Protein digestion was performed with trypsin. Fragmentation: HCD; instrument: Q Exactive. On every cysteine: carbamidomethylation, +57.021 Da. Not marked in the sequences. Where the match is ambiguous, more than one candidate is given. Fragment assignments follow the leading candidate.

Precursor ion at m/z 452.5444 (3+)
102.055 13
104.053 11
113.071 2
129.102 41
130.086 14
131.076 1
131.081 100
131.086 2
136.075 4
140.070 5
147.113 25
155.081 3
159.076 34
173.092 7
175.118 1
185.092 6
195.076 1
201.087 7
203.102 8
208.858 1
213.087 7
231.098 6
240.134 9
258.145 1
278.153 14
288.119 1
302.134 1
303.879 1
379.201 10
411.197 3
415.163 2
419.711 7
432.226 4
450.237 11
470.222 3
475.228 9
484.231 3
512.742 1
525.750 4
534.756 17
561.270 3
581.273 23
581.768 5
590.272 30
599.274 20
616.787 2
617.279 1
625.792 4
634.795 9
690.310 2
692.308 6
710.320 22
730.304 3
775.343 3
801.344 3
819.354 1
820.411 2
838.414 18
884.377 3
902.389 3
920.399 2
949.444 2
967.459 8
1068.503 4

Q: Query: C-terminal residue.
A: Lysine, K.

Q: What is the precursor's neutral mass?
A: Multiplying (m/z − 1.00728) by 3 gives a neutral mass of 1354.611 Da.

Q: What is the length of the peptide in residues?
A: Residue count: 12.

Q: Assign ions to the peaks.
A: [(147.113, "y1 +K"), (278.153, "y2 +M"), (379.201, "y3 +T"), (450.237, "y4 +A"), (581.273, "y5 +M"), (710.320, "y6 +E"), (838.414, "y7 +K"), (419.711, "y7^2"), (967.459, "y8 +E"), (484.231, "y8^2"), (1068.503, "y9 +T"), (534.756, "y9^2"), (599.274, "y10^2 +E"), (634.795, "y11^2 +A"), (159.076, "b2 +SA"), (288.119, "b3 +E"), (775.343, "b7"), (129.102, "y1-H2O"), (130.086, "y1-NH3"), (432.226, "y4-H2O"), (692.308, "y6-H2O"), (820.411, "y7-H2O"), (411.197, "y7-NH3^2"), (949.444, "y8-H2O"), (475.228, "y8-H2O^2"), (525.750, "y9-H2O^2"), (590.272, "y10-H2O^2"), (625.792, "y11-H2O^2"), (131.081, "a2"), (155.081, "internal-AT-H2O"), (173.092, "internal-AT"), (201.087, "internal-AE"), (203.102, "internal-ET-CO"), (213.087, "internal-ET-H2O"), (231.098, "internal-ET"), (240.134, "internal-EK-H2O"), (258.145, "internal-EK"), (302.134, "internal-AET"), (102.055, "imm. E"), (104.053, "imm. M")]

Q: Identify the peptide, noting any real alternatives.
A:
1. SAETEKEMATMK (confident)

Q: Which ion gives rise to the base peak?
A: m/z 131.081 is identified as a2, representing the first 2 residues (SA), charge 1+, minus CO.

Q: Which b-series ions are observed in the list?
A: b2, b3 and b7.

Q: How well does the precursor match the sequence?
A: theoretical_mz=452.5442; error=+0.4 ppm.